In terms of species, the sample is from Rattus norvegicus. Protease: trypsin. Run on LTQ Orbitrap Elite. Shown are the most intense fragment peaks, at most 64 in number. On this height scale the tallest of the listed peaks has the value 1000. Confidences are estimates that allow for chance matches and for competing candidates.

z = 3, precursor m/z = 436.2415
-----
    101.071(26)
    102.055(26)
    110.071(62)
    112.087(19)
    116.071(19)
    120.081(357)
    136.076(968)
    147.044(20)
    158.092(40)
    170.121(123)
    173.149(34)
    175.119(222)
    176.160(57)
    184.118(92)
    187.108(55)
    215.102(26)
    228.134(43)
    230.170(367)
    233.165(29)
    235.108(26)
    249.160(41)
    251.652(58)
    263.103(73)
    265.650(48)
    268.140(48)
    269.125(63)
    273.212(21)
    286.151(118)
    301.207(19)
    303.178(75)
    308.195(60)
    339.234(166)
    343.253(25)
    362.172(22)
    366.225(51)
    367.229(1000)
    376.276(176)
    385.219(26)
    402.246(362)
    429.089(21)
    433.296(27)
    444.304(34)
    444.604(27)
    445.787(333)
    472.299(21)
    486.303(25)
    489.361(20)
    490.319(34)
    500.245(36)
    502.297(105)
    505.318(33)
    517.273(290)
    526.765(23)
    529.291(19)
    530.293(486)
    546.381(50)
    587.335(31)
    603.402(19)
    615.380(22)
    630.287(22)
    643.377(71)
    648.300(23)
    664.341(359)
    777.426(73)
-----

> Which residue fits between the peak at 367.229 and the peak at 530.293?
A gap of 163.064 fits tyrosine (Y), residue mass 163.063.

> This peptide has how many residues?
Residues: 8.

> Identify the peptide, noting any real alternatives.
[TMT6plex]-HYLFDVQR, 0.99

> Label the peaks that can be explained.
ion	m/z
y1	175.12
y2	303.18
y3	402.25
y4	517.27
y5	664.34
y6	777.43
b1	367.23
b1²⁺	184.12
b2	530.29
b2²⁺	265.65
b3	643.38
y1-NH3	158.09
y2-NH3	286.15
y3-NH3	385.22
y4-NH3	500.25
a1	339.23
a2	502.30
a3	615.38
int. DV-CO	187.11
int. DV	215.10
int. VQ	228.13
int. FD-CO	235.11
int. FD	263.10
int. FDV	362.17
imm(Q)	101.07
imm(H)	110.07
imm(R-NH3)	112.09
imm(F)	120.08
imm(Y)	136.08
intact tag	230.17

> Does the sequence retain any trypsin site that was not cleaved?
No, none.

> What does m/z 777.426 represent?
m/z 777.426 is identified as y6, representing the last 6 residues (LFDVQR), charge 1+.

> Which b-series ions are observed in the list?
b1, b2 and b3.